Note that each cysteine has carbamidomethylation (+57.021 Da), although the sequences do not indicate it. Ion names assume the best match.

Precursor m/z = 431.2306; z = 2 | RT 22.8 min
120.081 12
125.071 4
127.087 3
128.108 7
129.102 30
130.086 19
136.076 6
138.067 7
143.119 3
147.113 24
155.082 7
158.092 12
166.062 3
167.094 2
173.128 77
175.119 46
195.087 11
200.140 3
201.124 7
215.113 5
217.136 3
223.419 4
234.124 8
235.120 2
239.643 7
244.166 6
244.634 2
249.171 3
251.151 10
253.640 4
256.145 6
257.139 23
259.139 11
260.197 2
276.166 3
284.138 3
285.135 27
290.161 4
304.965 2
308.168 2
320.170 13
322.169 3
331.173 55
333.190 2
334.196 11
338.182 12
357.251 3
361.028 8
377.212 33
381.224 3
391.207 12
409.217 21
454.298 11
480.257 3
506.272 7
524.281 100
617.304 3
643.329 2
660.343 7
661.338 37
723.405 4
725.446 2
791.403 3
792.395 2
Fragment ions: 175.119: y1, 276.166: y2, 377.212: y3, 524.281: y4, 661.338: y5, 331.173: y5++, 201.124: b2, 338.182: b3, 158.092: y1-NH3, 259.139: y2-NH3, 506.272: y4-H2O, 253.640: y4-H2O++, 643.329: y5-H2O, 322.169: y5-H2O++, 320.170: b3-H2O, 234.124: b4-H2O++, 173.128: a2, 251.151: int(LH), 257.139: int(HF-CO), 285.135: int(HF), 120.081: F immonium
Call: SLHFTTR [0.99]
PTMs: none
Protein: Centromere protein C (Cenpc, P49452)
Position in protein: 673-679
Residues whose order the peaks leave open: S1-L2

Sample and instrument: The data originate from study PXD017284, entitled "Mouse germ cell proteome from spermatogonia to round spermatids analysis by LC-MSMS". Biological source: Mus musculus. The peptides come from proteins digested with trypsin. Recorded with HCD fragmentation (instrument: Q Exactive HF).